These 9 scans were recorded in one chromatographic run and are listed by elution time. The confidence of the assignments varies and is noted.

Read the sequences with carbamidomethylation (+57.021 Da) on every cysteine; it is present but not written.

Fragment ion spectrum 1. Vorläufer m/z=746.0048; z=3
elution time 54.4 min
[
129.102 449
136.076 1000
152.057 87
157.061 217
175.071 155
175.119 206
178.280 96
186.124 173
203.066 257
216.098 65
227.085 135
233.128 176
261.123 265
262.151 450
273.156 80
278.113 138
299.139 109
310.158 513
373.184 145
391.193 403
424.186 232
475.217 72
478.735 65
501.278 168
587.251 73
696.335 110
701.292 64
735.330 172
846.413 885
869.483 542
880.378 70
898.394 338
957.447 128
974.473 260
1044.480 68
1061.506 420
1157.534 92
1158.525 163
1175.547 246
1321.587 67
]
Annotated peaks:
ion	m/z
y1	175.119
y2	262.151
y3	391.193
y4^2	373.184
y5	846.413
y6	974.473
y7	1061.506
y8	1175.547
b2	203.066
b5	475.217
b7	735.330
b8	898.394
y6-NH3	957.447
y6-H2O^2	478.735
y7-NH3	1044.480
y8-H2O	1157.534
y8-NH3	1158.525
y9-NH3	1321.587
b8-H2O	880.378
a2	175.071
internal-GK	186.124
internal-SQ	216.098
internal-PY-CO	233.128
internal-PY	261.123
internal-SGK	273.156
internal-YN	278.113
internal-PYY	424.186
internal-PYYY	587.251
internal-PYYYN	701.292
immonium Y	136.076
Proposed peptides:
1) SDSGKPYYYNSQTK[Biotin]ESR (probable, 90%)

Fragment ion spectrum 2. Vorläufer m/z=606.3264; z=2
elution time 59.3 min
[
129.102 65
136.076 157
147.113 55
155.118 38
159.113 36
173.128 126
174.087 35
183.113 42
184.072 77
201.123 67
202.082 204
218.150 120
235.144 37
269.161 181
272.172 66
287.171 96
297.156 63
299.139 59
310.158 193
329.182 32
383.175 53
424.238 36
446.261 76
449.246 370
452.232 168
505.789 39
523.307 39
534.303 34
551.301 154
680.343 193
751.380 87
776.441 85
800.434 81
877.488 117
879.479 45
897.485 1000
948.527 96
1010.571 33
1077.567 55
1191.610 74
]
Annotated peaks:
ion	m/z
y1	147.113
y2	218.150
y4	446.261
y5	800.434
y6	897.485
y6^2	449.246
y7	1010.571
y7^2	505.789
b3	202.082
y1-H2O	129.102
y2-NH3	201.123
y3-H2O	329.182
y6-H2O	879.479
b3-H2O	184.072
b4-H2O	297.156
a3	174.087
internal-PK[Biotin]-CO	424.238
internal-PK[Biotin]	452.232
internal-PK[Biotin]V	551.301
internal-PK[Biotin]VE	680.343
internal-PK[Biotin]VEA	751.380
Proposed peptides:
1) GGSLPK[Biotin]VEAK (probable, 90%)

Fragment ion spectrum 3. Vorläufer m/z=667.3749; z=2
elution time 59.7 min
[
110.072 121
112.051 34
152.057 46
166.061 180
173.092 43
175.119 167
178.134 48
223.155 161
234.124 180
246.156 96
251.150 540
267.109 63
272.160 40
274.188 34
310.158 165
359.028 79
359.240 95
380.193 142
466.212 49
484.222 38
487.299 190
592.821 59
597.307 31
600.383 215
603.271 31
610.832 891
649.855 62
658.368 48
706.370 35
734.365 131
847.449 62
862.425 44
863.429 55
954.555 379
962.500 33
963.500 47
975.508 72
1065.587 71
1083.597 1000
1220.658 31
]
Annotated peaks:
ion	m/z
y1	175.119
y2	246.156
y3	359.240
y4	487.299
y5	600.383
y6	954.555
y7	1083.597
y8	1220.658
y8^2	610.832
b2	251.150
b3	380.193
b4	734.365
b5	847.449
b6	975.508
y7-H2O	1065.587
a2	223.155
a4	706.370
precursor-H2O^2	658.368
internal-HE	267.109
internal-EK[Biotin]-H2O	466.212
internal-EK[Biotin]	484.222
internal-EK[Biotin]I	597.307
immonium H	110.072
Proposed peptides:
1) LHEK[Biotin]IQLAR (probable, 90%)

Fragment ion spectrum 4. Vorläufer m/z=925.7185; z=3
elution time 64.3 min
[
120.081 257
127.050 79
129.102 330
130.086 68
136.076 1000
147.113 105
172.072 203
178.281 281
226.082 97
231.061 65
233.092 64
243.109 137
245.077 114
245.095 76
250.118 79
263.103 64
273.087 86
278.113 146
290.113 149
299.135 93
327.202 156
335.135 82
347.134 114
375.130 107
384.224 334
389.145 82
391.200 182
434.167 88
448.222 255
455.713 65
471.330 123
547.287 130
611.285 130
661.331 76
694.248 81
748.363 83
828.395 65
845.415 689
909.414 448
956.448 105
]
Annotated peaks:
ion	m/z
y1	147.113
y3	391.200
y4	448.222
y5	611.285
y8	909.414
b2	172.072
b3	335.135
y1-H2O	129.102
y1-NH3	130.086
y3-CH4SO	327.202
y4-CH4SO	384.224
y5-CH4SO	547.287
y6-CH4SO	661.331
y7-CH4SO	748.363
y8-CH4SO	845.415
b4-NH3	375.130
internal-NQ	243.109
internal-PM[Oxidation]	245.095
internal-NY-CO	250.118
internal-DF	263.103
internal-NY	278.113
internal-PSN	299.135
internal-NDFG	434.167
immonium F	120.081
immonium Y	136.076
Proposed peptides:
1) GNYGSGSYNDFGNYNQQPSNYGPM[Oxidation]K (probable, 85%)

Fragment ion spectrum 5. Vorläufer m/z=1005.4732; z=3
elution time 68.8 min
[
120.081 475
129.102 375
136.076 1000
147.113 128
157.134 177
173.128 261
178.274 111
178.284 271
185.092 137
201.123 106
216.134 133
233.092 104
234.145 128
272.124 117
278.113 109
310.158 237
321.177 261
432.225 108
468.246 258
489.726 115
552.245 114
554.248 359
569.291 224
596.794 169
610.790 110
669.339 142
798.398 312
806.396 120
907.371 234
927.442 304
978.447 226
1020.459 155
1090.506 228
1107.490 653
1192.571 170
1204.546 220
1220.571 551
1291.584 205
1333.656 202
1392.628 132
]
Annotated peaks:
ion	m/z
y1	147.113
y2	234.145
y3	321.177
y4	468.246
y5	569.291
y7	798.398
y8	927.442
y9	1090.506
y10	1204.546
y11	1291.584
y12	1392.628
b2	201.123
b4	669.339
b5	806.396
b7	978.447
b7^2	489.726
b8	1107.490
b8^2	554.248
b9	1220.571
b9^2	610.790
b10	1333.656
y1-H2O	129.102
y2-H2O	216.134
a2	173.128
a9	1192.571
internal-NY	278.113
immonium F	120.081
immonium Y	136.076
Proposed peptides:
1) TVNK[Biotin]HGDEIITSTTSNYETQTFSSK (probable, 90%)

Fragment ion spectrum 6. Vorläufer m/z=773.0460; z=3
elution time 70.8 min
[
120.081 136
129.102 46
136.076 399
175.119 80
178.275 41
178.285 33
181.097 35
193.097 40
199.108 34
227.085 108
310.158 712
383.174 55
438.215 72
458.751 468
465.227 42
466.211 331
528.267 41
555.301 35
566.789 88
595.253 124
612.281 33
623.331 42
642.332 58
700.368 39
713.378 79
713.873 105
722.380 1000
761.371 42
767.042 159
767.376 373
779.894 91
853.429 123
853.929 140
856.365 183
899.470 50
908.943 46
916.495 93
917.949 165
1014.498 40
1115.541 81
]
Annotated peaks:
ion	m/z
y1	175.119
y9	916.495
y9^2	458.751
y11^2	566.789
y12^2	623.331
y14^2	722.380
y15^2	779.894
y16^2	853.429
y17^2	917.949
b3	612.281
y5-NH3	555.301
y6-NH3	642.332
y9-NH3	899.470
y10-NH3	1014.498
y11-NH3	1115.541
y14-H2O^2	713.378
y14-NH3^2	713.873
y17-H2O^2	908.943
b2-H2O	465.227
b2-NH3	466.211
b3-NH3	595.253
b5-H2O	856.365
precursor-H2O^3	767.042
precursor-NH3^3	767.376
internal-PT-H2O	181.097
internal-PT	199.108
internal-PTITD	528.267
immonium F	120.081
y16^2 iso1	853.929
Proposed peptides:
1) QK[Biotin]EFDPTITDGSLSGPSRR (possible, 40%)

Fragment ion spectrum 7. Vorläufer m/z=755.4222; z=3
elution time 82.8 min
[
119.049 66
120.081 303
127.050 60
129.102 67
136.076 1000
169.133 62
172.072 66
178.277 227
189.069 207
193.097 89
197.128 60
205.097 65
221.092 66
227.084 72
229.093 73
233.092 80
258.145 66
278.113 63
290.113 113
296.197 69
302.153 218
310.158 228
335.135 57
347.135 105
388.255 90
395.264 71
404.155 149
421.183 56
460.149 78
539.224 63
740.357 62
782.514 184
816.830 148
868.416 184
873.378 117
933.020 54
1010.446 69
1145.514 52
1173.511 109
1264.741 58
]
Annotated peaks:
ion	m/z
y3	388.255
y7	782.514
y10	1264.741
b2	189.069
b3	302.153
y1-H2O	129.102
y2-NH3	258.145
b7-H2O	740.357
Proposed peptides:
1) MGLVEDLNKGAK[Biotin]PVVVLQK (unlikely, 35%)

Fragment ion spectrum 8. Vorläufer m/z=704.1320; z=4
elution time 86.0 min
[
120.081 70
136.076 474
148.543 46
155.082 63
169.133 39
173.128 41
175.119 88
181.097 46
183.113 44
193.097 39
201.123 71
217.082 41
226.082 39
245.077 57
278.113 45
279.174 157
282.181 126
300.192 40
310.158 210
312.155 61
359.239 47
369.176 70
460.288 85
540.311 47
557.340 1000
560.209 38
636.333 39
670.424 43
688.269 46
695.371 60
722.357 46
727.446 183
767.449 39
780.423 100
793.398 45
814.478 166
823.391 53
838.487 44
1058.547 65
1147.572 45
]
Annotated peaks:
ion	m/z
y1	175.119
y3	359.239
y4	460.288
y5	557.340
y5^2	279.174
y6	670.424
y7	727.446
y8	814.478
y10	1058.547
b2	201.123
b3	300.192
b5	767.449
b6	838.487
b11^2	695.371
b13^2	780.423
y5-NH3	540.311
b2-H2O	183.113
b3-H2O	282.181
a2	173.128
internal-PG	155.082
internal-ES	217.082
internal-DE	245.077
internal-PVD	312.155
internal-GPVD	369.176
immonium Y	136.076
Proposed peptides:
1) VTVIK[Biotin]APHYPGIGPVDESGIPTAIR (probable, 90%)

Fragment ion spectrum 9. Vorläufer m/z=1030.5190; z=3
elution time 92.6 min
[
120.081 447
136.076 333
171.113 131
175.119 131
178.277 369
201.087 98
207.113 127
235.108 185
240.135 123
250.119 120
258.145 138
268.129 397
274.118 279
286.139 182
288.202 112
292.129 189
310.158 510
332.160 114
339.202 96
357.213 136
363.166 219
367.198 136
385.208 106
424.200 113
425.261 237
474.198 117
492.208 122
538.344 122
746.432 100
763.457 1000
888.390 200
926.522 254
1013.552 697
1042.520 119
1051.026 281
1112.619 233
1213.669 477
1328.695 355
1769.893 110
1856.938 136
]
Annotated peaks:
ion	m/z
y1	175.119
y2	288.202
y3	425.261
y4	538.344
y6	763.457
y7	926.522
y8	1013.552
y9	1112.619
y10	1213.669
y11	1328.695
y13	1769.893
y14	1856.938
y16^2	1051.026
b2	171.113
b3	258.145
y6-NH3	746.432
y16-NH3^2	1042.520
b3-H2O	240.135
internal-AE	201.087
internal-SF-CO	207.113
internal-SF	235.108
internal-PST-H2O	268.129
internal-GSF-H2O	274.118
internal-PST	286.139
internal-GSF	292.129
internal-PFS	332.160
internal-PQL	339.202
internal-GSFA	363.166
internal-PSTV	385.208
internal-PFSSK[Biotin]D	888.390
immonium F	120.081
immonium Y	136.076
Proposed peptides:
1) IGSFAEPSTVPFSSK[Biotin]DTVSYPQLHLR (probable, 90%)

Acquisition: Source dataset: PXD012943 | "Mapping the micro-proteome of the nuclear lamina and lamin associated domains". This sample is of Mus musculus origin. Proteins were digested with trypsin. Data were collected with HCD fragmentation on LTQ Orbitrap.